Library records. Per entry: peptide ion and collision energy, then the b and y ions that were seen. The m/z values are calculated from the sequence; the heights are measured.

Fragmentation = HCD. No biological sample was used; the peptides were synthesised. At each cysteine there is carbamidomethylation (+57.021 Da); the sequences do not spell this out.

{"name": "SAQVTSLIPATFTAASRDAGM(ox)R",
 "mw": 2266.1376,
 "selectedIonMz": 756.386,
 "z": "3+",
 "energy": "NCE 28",
 "data": {"159.076": [95, "b2"], "175.119": [56, "y1"], "287.135": [430, "b3"], "386.203": [217, "b4"], "450.213": [73, "y4"], "487.251": [84, "b5"], "574.283": [27, "b6"], "687.367": [28, "b7"], "734.354": [754, "y14++"], "790.896": [372, "y15++"], "847.438": [358, "y16++"], "890.954": [477, "y17++"], "909.473": [266, "b18++"], "941.478": [999, "y18++"], "991.012": [336, "y19++"], "1055.042": [42, "y20++"]}}

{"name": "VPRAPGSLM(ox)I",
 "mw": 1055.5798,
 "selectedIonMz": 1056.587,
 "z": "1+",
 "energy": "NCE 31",
 "data": {"353.230": [999, "b3"], "424.267": [838, "b4"], "578.341": [121, "b6"], "633.328": [784, "y6"], "665.373": [139, "b7"], "704.365": [345, "y7"], "778.457": [167, "b8"], "860.466": [262, "y8"], "925.492": [241, "b9"]}}

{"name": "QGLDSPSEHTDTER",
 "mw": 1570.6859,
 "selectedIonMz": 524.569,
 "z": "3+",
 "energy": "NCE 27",
 "data": {"175.119": [42, "y1"], "186.087": [49, "b2"], "299.171": [46, "b3"], "304.162": [5, "y2"], "311.146": [4, "y5++"], "379.675": [101, "y6++"], "405.209": [59, "y3"], "414.198": [10, "b4"], "444.196": [29, "y7++"], "476.212": [11, "b9++"], "487.712": [120, "y8++"], "520.236": [54, "y4"], "526.736": [2, "b10++"], "536.239": [999, "y9++"], "579.755": [756, "y10++"], "584.249": [3, "b11++"], "621.284": [128, "y5"], "637.268": [473, "y11++"], "685.315": [13, "b7"], "693.810": [94, "y12++"], "699.294": [4, "b13++"], "722.321": [116, "y13++"], "758.343": [57, "y6"], "814.358": [4, "b8"], "887.385": [13, "y7"], "974.417": [22, "y8"], "1071.470": [12, "y9"], "1158.502": [3, "y10"]}}

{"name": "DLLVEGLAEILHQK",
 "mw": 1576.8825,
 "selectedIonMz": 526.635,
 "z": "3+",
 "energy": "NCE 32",
 "data": {"147.113": [67, "y1"], "229.118": [999, "b2"], "275.171": [129, "y2"], "342.202": [284, "b3"], "412.230": [366, "y3"], "419.743": [109, "y7++"], "441.271": [18, "b4"], "476.285": [20, "y8++"], "504.795": [221, "y9++"], "525.314": [254, "y4"], "569.317": [430, "y10++"], "618.851": [337, "y11++"], "638.398": [261, "y5"], "675.393": [260, "y12++"], "767.441": [387, "y6"], "838.478": [629, "y7"], "951.562": [87, "y8"], "1008.584": [436, "y9"], "1137.626": [366, "y10"]}}

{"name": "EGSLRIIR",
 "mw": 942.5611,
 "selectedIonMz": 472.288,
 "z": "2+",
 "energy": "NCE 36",
 "data": {"175.119": [999, "y1"], "187.071": [77, "b2"], "274.103": [79, "b3"], "288.203": [252, "y2"], "335.740": [46, "y5++"], "379.256": [20, "y6++"], "401.287": [438, "y3"], "407.767": [731, "y7++"], "543.289": [202, "b5"], "656.373": [151, "b6"], "769.457": [127, "b7"]}}

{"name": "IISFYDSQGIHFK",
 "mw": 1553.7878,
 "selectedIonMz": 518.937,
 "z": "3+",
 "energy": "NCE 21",
 "data": {"147.113": [7, "y1"], "216.124": [1, "y3++"], "227.175": [160, "b2"], "294.181": [18, "y2"], "301.176": [1, "y5++"], "314.207": [12, "b3"], "365.206": [1, "y6++"], "408.722": [14, "y7++"], "431.240": [22, "y3"], "461.276": [1, "b4"], "466.235": [6, "y8++"], "544.324": [4, "y4"], "547.767": [68, "y9++"], "601.346": [25, "y5"], "621.301": [49, "y10++"], "624.339": [1, "b5"], "631.314": [1, "b11++"], "664.817": [999, "y11++"], "704.848": [1, "b12++"], "721.359": [121, "y12++"], "729.404": [9, "y6"], "739.366": [4, "b6"], "816.436": [17, "y7"], "931.463": [20, "y8"], "1011.478": [1, "b9"], "1094.526": [24, "y9"], "1241.595": [1, "y10"]}}

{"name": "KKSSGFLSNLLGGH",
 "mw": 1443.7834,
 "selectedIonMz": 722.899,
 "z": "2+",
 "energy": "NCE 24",
 "data": {"156.077": [899, "y1"], "213.098": [274, "y2"], "257.197": [351, "b2"], "270.120": [727, "y3"], "344.229": [82, "b3"], "383.204": [245, "y4"], "431.261": [62, "b4"], "488.283": [57, "b5"], "496.288": [81, "y5"], "588.343": [44, "b11++"], "610.331": [110, "y6"], "635.351": [136, "b6"], "645.364": [58, "b13++"], "658.852": [999, "y13++"], "697.363": [283, "y7"], "748.435": [209, "b7"], "810.447": [162, "y8"], "835.467": [66, "b8"], "949.510": [74, "b9"], "957.515": [74, "y9"], "1014.537": [92, "y10"], "1062.594": [129, "b10"], "1101.569": [140, "y11"], "1175.678": [408, "b11"], "1188.601": [534, "y12"], "1232.700": [103, "b12"], "1289.721": [343, "b13"], "1316.696": [58, "y13"]}}

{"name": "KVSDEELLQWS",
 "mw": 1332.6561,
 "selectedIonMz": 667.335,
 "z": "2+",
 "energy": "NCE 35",
 "data": {"106.050": [137, "y1"], "228.171": [47, "b2"], "292.129": [999, "y2"], "315.203": [44, "b3"], "344.661": [19, "b6++"], "401.203": [46, "b7++"], "420.188": [82, "y3"], "430.230": [150, "b4"], "457.745": [33, "b8++"], "533.272": [11, "y4"], "559.272": [109, "b5"], "614.814": [21, "b10++"], "688.315": [500, "b6"], "801.399": [929, "b7"], "914.483": [547, "b8"], "1042.542": [555, "b9"]}}